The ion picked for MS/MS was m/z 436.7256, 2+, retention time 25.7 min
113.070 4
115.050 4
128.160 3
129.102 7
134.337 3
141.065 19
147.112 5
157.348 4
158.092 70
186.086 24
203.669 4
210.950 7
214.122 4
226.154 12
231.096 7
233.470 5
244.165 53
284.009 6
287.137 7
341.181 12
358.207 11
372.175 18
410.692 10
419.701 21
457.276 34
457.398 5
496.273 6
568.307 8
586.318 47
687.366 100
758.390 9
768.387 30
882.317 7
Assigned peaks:
129.102  y1-18
147.112  y1
158.092  a2
186.086  b2
226.154  y2-18
231.096  internal-TE
244.165  y2
287.137  b3
341.181  y3-17
358.207  y3
457.276  y4
568.307  y5-18
586.318  y5
687.366  y6
Hits:
* NATEVNPK - 99%
Matched intensity: 70% | Source protein: Sciellin (SCEL, O95171) | Protein positions: 352-359

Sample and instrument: The sample originates from Homo sapiens. Spectra were acquired by HCD fragmentation.